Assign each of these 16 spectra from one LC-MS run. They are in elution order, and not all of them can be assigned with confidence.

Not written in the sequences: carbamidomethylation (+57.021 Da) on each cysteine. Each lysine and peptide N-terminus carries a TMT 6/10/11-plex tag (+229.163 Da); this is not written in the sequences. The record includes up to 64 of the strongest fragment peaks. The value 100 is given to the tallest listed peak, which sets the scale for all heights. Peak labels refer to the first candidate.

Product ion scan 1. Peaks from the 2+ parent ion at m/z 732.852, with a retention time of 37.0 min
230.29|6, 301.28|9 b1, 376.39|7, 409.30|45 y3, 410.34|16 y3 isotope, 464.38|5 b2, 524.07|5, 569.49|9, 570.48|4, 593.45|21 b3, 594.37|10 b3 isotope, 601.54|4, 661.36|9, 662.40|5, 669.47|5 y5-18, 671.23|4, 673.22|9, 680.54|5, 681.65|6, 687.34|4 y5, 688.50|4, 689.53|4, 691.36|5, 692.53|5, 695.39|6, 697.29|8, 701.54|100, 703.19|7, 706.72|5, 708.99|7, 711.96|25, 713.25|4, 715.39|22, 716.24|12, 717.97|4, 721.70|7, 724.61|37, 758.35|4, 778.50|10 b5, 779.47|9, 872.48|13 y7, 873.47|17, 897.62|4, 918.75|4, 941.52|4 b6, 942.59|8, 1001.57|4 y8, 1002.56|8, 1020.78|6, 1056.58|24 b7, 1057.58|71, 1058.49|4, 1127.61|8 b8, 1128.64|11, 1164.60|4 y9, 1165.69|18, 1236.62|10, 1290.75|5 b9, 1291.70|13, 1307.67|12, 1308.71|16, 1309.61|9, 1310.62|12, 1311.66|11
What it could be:
* AYEGQYDAYR: very high, 99%
Chemical formula: C63[13C]4H94N15[15N]O21; Observed mass: 1463.689 Da; Order not shown by the fragments: G4-Q5

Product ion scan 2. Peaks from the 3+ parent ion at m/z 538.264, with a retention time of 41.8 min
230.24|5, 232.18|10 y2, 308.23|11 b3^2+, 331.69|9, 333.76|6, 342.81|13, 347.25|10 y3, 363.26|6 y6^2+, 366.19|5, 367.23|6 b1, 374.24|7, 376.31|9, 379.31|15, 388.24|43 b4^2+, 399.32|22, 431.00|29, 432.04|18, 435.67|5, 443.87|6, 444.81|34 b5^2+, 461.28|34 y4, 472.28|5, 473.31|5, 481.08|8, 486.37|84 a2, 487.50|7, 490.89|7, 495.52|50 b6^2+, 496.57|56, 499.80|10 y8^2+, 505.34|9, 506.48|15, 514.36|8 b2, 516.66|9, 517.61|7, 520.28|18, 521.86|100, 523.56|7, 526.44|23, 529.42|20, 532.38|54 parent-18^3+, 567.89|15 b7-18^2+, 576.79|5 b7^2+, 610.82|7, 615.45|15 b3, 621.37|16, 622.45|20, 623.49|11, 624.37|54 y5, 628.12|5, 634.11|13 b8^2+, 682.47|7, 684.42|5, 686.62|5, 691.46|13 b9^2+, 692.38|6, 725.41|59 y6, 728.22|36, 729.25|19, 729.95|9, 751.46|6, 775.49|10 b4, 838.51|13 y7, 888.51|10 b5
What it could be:
* HFTCLTYNN[Deamidated]GR: high, 95%
Chemical formula: C67[13C]4H106N19[15N]O21S; Observed mass: 1611.770 Da; Order not shown by the fragments: G10-R11

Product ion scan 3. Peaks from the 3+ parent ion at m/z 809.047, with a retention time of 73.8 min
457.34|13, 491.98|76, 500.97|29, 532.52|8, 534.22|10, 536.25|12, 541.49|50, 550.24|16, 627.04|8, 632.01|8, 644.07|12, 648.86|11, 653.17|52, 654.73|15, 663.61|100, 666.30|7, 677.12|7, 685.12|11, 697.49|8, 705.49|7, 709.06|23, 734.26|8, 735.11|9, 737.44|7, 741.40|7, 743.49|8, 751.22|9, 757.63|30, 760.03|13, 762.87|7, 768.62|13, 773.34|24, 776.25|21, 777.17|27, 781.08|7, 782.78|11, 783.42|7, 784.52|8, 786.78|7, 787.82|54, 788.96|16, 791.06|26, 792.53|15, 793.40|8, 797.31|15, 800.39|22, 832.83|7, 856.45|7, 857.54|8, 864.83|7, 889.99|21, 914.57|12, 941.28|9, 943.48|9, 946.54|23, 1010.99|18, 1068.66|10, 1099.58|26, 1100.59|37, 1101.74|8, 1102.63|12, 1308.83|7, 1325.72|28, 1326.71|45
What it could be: no reliable match
Observed mass: 2424.119 Da

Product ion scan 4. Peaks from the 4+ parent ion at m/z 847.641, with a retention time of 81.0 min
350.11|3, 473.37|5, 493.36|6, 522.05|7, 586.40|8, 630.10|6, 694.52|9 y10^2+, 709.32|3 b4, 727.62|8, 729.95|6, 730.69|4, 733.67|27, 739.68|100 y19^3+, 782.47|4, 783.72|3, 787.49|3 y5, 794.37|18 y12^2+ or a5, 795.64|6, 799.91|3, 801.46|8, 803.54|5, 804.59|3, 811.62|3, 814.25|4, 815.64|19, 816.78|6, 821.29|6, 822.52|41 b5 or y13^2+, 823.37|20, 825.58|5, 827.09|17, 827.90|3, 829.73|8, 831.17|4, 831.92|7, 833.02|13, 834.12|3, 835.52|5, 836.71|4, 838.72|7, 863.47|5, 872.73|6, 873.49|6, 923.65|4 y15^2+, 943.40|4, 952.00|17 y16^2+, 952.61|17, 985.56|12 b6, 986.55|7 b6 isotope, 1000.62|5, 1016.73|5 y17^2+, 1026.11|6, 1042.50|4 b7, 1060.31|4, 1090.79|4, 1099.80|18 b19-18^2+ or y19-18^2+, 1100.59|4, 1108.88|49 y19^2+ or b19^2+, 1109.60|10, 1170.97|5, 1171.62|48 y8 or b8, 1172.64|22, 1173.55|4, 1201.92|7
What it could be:
* DCFGLYGEPSEGTTGQAESSCHPGEQK via the M+1 peak: high, 95%
Chemical formula: C136[13C]8H218N36[15N]2O52S2; Observed mass: 3386.535 Da (M+1 peak); Order not shown by the fragments: D1-G4, L5-Y6, P9-S10, T13-A17, E18-H22, P23-K27

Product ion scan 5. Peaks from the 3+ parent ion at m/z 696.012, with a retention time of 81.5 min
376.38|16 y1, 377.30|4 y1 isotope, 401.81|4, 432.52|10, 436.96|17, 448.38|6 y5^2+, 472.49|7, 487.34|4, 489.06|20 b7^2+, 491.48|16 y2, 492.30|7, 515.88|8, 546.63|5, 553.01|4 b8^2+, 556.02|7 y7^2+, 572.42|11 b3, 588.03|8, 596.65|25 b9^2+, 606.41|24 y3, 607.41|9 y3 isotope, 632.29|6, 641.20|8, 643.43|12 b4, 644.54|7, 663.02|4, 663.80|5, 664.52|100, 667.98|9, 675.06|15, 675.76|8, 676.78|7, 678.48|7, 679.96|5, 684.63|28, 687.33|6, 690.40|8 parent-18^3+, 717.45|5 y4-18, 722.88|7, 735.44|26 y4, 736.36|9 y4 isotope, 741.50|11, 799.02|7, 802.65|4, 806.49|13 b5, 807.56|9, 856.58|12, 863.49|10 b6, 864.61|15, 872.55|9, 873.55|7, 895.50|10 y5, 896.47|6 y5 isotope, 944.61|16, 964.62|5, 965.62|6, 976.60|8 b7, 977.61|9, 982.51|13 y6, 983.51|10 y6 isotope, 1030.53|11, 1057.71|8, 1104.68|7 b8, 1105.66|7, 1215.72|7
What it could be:
* N[Deamidated]NIAYGLQSCEDDK: low, 55%
* NN[Deamidated]IAYGLQSCEDDK: low, 40%
Observed mass: 2085.014 Da

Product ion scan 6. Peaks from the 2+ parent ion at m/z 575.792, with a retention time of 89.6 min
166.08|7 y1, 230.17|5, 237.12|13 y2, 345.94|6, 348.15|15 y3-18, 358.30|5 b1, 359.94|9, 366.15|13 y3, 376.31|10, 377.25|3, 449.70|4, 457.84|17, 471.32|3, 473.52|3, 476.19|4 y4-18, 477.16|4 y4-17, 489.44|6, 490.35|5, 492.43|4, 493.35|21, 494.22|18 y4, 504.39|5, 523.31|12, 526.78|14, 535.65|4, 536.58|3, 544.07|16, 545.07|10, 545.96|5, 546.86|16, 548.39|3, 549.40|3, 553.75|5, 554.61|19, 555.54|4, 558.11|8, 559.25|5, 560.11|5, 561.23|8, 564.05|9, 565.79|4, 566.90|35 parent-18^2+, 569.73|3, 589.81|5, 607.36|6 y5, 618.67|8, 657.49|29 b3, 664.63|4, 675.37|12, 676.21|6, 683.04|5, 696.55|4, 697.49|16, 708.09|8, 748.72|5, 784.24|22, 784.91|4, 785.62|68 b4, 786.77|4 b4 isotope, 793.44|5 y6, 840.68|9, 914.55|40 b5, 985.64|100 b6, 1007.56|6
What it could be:
* QWLQEAM[Oxidation]: very high, 99%
Chemical formula: C48[13C]4H80N11[15N]O15S; Observed mass: 1149.569 Da; Order not shown by the fragments: none

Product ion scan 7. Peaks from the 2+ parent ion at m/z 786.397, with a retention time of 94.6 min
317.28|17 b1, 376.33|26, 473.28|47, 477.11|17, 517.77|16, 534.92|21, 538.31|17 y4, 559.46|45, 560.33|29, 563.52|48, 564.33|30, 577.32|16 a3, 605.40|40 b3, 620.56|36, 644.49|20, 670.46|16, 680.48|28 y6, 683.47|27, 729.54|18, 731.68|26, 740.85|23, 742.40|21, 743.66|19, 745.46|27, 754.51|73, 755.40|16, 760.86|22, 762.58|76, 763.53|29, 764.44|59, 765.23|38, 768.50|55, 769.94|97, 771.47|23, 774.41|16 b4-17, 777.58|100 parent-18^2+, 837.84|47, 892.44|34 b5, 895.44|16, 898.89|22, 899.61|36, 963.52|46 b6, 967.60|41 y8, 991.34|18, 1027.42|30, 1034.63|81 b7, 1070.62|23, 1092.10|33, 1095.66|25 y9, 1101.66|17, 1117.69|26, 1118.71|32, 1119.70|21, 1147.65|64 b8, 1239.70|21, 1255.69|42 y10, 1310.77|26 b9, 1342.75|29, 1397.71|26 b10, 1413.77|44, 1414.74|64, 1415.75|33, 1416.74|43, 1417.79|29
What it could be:
* SCQWTAALYSR: very high, 99%
Chemical formula: C66[13C]4H107N18[15N]O20S; Observed mass: 1570.779 Da; Order not shown by the fragments: W4-T5

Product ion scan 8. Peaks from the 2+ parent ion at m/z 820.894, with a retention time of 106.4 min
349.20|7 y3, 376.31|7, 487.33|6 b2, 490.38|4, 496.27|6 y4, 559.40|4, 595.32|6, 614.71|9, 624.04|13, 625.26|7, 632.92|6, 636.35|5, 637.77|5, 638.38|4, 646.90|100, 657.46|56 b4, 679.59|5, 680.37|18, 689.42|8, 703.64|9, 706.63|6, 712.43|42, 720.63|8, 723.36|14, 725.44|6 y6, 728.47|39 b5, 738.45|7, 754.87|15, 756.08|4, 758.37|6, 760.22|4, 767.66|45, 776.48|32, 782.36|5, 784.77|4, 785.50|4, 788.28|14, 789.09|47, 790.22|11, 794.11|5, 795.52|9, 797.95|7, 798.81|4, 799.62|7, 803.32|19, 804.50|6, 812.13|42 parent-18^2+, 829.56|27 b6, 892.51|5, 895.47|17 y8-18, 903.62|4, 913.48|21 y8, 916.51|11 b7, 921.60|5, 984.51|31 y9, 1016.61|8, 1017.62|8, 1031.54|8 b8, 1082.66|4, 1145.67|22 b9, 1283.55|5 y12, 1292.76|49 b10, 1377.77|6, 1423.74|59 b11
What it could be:
* QEGIATSDNFMQA: very high, 99%
Chemical formula: C66[13C]4H110N17[15N]O25S; Observed mass: 1639.773 Da; Order not shown by the fragments: G3-I4, Q12-A13

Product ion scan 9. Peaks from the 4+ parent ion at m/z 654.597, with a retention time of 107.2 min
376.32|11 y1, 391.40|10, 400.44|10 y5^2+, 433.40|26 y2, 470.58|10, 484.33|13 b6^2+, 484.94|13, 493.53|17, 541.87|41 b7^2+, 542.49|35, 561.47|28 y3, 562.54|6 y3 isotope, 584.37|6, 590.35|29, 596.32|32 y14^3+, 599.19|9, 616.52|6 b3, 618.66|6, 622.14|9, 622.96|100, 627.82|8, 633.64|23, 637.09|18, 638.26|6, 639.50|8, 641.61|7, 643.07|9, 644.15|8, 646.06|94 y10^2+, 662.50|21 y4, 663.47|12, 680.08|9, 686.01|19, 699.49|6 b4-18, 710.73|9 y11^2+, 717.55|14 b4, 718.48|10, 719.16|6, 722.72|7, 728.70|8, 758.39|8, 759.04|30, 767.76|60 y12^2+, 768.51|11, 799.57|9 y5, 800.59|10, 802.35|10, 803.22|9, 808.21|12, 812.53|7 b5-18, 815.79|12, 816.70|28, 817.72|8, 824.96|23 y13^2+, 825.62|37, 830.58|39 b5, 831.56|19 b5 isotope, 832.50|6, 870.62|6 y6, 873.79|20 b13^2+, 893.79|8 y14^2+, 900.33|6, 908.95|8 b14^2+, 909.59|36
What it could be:
* LCLTLHN[Deamidated]NEGSYLAHTQGK: moderate, 80%
* LCLTLHNN[Deamidated]EGSYLAHTQGK: very low, 15%
Observed mass: 2614.359 Da

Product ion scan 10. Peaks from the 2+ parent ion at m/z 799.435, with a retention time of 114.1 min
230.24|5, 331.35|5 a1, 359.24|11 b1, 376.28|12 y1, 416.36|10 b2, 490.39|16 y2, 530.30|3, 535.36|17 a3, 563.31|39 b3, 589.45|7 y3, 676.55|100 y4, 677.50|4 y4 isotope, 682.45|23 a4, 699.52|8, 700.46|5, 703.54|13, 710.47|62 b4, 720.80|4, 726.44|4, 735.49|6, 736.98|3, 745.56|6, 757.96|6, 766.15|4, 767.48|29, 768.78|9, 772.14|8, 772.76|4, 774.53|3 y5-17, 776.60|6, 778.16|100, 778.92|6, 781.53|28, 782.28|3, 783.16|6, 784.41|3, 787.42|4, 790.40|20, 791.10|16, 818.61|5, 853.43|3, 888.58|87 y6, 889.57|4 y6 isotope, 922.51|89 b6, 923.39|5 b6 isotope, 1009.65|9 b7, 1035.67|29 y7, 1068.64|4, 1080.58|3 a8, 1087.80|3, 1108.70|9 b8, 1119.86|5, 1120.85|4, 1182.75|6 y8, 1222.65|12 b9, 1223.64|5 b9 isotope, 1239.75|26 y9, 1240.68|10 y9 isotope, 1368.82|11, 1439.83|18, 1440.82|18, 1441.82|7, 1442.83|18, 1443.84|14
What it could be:
* Q[Deamidated]GFFPDSVNK: very high, 99%
Chemical formula: C68[13C]8H114N14[15N]2O21; Observed mass: 1596.855 Da; Order not shown by the fragments: P5-D6

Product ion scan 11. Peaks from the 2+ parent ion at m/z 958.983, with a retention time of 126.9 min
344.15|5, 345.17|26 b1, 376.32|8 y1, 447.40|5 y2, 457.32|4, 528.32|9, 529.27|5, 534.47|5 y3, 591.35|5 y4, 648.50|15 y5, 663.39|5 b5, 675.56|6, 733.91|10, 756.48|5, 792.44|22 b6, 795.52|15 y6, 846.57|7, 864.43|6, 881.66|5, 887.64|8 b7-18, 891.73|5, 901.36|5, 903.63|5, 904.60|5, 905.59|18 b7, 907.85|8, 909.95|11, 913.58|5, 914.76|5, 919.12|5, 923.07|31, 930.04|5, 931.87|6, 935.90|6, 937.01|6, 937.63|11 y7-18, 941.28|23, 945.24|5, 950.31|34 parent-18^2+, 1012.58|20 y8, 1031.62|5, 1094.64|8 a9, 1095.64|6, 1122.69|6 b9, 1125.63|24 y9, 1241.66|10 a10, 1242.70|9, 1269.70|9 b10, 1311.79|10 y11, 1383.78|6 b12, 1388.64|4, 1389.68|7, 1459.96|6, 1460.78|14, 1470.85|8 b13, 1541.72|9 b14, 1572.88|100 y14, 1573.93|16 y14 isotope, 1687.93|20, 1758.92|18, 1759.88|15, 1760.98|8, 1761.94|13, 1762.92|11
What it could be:
* N[Deamidated]GGFGELGCFGGSAK: high, 90%
Chemical formula: C78[13C]8H131N19[15N]2O26S; Observed mass: 1915.951 Da; Order not shown by the fragments: G2-F4, G8-C9

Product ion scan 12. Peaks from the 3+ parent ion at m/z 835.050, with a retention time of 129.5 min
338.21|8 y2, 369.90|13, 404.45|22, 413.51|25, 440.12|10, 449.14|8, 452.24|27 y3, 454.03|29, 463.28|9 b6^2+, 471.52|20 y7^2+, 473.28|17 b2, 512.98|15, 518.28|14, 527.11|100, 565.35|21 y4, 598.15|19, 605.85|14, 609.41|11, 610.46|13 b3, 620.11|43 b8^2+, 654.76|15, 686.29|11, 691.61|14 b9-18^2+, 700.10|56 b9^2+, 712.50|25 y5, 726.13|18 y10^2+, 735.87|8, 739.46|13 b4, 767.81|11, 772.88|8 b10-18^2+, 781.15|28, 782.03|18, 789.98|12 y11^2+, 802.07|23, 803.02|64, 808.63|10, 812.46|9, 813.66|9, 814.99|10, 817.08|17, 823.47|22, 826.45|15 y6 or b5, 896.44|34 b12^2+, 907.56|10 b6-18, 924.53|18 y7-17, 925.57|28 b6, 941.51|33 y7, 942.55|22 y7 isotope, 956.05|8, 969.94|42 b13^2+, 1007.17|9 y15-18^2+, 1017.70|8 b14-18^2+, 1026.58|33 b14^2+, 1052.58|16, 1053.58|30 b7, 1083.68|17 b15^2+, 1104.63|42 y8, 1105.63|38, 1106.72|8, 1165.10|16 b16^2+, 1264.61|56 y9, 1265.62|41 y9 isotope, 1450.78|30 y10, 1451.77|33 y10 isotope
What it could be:
* Q[Deamidated]NHESVQWCYDNFINYR: low, 55%
* QN[Deamidated]HESVQWCYDNFINYR: low, 45%
Observed mass: 2502.128 Da

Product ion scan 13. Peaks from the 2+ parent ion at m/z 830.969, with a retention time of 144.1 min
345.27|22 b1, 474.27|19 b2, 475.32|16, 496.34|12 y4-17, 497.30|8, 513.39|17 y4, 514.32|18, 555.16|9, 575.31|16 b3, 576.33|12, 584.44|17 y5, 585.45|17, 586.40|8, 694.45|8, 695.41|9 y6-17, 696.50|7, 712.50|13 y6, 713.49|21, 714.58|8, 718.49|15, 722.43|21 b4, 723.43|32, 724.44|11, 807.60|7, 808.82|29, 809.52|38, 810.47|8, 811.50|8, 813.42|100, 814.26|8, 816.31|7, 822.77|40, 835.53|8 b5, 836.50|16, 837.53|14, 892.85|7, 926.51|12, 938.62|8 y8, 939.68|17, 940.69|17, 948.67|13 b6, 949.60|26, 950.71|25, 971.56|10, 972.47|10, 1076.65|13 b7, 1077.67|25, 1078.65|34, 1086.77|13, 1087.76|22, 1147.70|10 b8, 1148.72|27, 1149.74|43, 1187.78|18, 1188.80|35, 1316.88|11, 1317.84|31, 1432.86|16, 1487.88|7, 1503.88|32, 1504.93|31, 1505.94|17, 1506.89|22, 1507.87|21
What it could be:
* DETFLLQAPLQR via the M+1 peak: high, 95%
Chemical formula: C72[13C]4H123N18[15N]O22; Observed mass: 1659.923 Da (M+1 peak); Order not shown by the fragments: P9-R12

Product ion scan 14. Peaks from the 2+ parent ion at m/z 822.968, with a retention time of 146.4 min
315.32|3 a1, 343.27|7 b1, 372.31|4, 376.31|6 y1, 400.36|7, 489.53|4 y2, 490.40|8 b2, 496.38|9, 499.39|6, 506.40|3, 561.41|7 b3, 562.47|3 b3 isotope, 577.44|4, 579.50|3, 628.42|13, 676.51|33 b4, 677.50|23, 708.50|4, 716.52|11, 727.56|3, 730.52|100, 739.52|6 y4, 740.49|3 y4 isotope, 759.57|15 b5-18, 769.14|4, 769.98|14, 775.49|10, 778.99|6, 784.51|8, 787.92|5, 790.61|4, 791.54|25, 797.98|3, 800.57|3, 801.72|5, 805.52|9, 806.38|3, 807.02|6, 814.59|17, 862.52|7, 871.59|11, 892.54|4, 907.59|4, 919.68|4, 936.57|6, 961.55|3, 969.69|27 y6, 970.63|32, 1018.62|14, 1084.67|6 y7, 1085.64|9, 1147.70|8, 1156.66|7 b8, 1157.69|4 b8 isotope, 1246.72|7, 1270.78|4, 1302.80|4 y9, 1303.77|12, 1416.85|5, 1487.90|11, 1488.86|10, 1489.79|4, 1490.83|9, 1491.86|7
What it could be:
* IFAN[Deamidated]TESYLK: very high, 99%
Chemical formula: C71[13C]8H123N13[15N]2O22; Observed mass: 1643.921 Da; Order not shown by the fragments: T5-E6, S7-Y8

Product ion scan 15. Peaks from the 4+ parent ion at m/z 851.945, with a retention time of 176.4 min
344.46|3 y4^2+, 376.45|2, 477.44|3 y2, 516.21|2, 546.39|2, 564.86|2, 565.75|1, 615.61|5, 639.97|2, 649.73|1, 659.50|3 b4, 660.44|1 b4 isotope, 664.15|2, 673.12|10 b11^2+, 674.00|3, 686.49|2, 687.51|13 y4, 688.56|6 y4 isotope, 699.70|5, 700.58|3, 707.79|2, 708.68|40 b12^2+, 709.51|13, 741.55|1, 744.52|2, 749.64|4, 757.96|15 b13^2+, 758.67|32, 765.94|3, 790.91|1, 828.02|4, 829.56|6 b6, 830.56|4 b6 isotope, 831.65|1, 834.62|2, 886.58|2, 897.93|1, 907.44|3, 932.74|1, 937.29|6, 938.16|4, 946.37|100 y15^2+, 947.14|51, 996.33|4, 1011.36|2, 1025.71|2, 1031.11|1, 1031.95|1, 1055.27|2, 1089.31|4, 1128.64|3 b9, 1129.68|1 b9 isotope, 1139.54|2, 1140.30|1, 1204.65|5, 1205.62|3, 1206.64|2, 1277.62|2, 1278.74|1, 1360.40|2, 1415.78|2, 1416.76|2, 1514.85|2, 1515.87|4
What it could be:
* MGQLGLGNQTDAVPSPAQIM[Oxidation]YN[Deamidated]GQPITK: moderate, 70%
* MGQLGLGNQTDAVPSPAQ[Deamidated]IM[Oxidation]YNGQPITK: very low, 10%
Observed mass: 3403.751 Da

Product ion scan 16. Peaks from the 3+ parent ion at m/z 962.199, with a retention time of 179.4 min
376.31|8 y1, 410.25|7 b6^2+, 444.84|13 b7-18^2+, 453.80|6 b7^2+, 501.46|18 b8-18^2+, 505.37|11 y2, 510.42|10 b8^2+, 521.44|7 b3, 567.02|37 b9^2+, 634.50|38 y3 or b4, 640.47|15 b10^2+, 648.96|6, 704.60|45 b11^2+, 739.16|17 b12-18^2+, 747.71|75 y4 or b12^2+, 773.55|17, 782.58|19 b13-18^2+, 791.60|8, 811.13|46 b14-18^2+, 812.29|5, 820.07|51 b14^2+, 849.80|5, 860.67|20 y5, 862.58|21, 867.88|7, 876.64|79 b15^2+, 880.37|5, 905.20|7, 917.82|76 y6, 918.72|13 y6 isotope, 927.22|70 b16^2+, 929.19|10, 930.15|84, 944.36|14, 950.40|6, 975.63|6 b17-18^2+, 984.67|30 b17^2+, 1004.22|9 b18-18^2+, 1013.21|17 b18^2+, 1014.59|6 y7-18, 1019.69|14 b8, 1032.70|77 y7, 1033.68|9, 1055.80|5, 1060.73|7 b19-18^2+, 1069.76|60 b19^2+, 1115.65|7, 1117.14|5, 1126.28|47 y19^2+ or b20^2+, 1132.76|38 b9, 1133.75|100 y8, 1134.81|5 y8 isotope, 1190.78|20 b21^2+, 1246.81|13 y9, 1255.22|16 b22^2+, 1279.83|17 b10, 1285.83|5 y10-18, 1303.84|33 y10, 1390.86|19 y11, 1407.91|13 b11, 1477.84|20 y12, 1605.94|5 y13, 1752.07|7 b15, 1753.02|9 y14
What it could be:
* GPHLANSILFQSSGLTN[Deamidated]GIIEEK: very high, 99%
Chemical formula: C123[13C]8H212N30[15N]2O40; Observed mass: 2883.575 Da; Order not shown by the fragments: G1-H3, L4-N6, I20-E21

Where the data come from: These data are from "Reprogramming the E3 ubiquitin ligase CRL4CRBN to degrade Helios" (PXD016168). The sample was taken from Homo sapiens. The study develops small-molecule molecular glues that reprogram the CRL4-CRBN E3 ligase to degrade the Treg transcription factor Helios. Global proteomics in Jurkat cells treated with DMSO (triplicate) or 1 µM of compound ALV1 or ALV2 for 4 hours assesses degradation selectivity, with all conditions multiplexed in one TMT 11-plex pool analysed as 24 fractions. Sample conditions: run type: fraction series; strain: Jurkat; material: cells; health: T-cell acute lymphoblastic leukemia cell line; time: 4 hours; tmt channels: vehicle (DMSO) x3, ALV1 1 µM, ALV2 1 µM; fraction: 20. Cleavage enzyme: trypsin. The spectra come from Orbitrap Fusion Lumos, and fragmentation was by CID. The fragment scans are low resolution (about ±0.5 m/z).